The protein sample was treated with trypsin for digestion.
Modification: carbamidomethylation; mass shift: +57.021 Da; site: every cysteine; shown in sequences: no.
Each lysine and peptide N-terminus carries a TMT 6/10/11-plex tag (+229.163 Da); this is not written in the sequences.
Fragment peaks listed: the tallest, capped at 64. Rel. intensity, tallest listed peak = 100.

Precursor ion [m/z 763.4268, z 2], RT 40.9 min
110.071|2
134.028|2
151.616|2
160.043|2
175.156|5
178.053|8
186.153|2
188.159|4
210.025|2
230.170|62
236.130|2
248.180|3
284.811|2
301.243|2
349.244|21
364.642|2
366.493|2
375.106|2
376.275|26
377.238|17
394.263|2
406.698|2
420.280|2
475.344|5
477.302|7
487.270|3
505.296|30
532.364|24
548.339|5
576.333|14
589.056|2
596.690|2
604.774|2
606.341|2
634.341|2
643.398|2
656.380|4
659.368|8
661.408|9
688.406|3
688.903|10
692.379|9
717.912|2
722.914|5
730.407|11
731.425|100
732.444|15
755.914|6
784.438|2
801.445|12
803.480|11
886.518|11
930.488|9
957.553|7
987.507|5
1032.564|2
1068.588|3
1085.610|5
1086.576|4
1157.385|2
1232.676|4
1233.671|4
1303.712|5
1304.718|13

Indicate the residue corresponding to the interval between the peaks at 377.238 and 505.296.
The gap equals 128.058 and corresponds to glutamine (Q), which has a residue mass of 128.059.

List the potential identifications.
FQAM(+15.99)AAEGVK
Reliability: very strong

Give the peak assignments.
230.170 cleaved tag
349.244 a1
376.275 y1
377.238 b1
475.344 y2
477.302 a2
505.296 b2
532.364 y3
548.339 a3
576.333 b3
643.398 y4-H2O
659.368 b4-CH4SO
661.408 y4
730.407 b5-CH4SO
731.425 parent-CH4SO++
732.444 y5
801.445 b6-CH4SO
803.480 y6
886.518 y7-CH4SO
930.488 b7-CH4SO
957.553 y8-CH4SO
987.507 b8-CH4SO
1085.610 y9-CH4SO
1086.576 b9-CH4SO

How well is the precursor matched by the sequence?
The computed m/z is 763.4261; the error is therefore +1.0 ppm.

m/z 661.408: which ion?
Ion y4 is the peak at m/z 661.408: the last 4 residues (EGVK), charge 1+.

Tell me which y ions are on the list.
y1, y2, y3, y4, y5 and y6.